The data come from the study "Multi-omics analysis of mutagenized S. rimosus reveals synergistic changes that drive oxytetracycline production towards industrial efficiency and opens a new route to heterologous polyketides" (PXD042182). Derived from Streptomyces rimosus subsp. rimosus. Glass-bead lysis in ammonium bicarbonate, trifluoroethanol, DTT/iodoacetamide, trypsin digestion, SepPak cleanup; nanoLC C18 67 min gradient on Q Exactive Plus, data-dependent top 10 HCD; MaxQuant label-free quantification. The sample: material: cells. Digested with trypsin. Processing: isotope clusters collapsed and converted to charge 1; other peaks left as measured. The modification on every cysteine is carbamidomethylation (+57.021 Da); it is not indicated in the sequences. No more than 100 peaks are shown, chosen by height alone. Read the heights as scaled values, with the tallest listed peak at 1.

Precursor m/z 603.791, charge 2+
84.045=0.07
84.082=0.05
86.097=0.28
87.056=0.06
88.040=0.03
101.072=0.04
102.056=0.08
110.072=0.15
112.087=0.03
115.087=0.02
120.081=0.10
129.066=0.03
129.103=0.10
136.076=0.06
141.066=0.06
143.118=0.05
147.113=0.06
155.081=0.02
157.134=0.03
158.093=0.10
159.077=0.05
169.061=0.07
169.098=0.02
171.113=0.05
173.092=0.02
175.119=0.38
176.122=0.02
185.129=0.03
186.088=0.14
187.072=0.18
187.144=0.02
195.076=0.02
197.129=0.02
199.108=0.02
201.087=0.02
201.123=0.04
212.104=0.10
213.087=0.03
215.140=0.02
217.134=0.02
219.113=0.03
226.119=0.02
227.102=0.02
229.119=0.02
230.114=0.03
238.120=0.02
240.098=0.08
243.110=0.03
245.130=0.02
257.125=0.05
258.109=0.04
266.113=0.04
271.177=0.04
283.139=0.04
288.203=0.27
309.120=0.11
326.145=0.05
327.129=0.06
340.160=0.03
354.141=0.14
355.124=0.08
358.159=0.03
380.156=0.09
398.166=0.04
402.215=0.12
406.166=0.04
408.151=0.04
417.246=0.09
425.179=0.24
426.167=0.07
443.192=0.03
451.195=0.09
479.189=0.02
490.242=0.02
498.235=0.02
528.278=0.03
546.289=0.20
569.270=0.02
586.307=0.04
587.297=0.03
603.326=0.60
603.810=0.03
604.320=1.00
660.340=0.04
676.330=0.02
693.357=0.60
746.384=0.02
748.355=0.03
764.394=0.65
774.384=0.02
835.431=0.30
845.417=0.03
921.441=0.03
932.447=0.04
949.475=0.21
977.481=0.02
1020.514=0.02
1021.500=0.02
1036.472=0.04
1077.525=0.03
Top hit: EGANAAFEELR
Estimated probability: 99%
PTMs: none; Intensity explained: 55%; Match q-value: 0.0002; Taxon: Streptomyces rimosus; Precursor neutral mass: 1205.567 Da; Order not shown by the fragments: none
Fragment assignments: 84.05: immonium E-H2O | 86.10: immonium L/I | 87.06: immonium N | 101.07: GA-CO internal | 102.06: a1 | 112.09: immonium R-NH3 | 120.08: immonium F | 129.07: GA internal | 158.09: y1-NH3 | 159.08: a2 | 169.06: b2-H2O | 175.12: y1 | 176.12: y1 13C | 186.09: AN internal | 187.07: b2 | 219.11: AF internal | 230.11: a3 | 240.10: b3-H2O | 243.11: GAN internal | 257.13: ANA internal | 258.11: b3 | 271.18: y2-NH3 | 288.20: y2 | 354.14: b4-H2O | 355.12: b4-NH3 | 417.25: y3 | 425.18: b5-H2O | 426.17: b5-NH3 | 443.19: b5 | 528.28: y4-H2O | 546.29: y4 | 676.33: y5-NH3 | 693.36: y5 | 746.38: y6-H2O | 764.39: y6 | 835.43: y7 | 932.45: y8-NH3 | 949.48: y8 | 1020.51: y9 | 1077.53: y10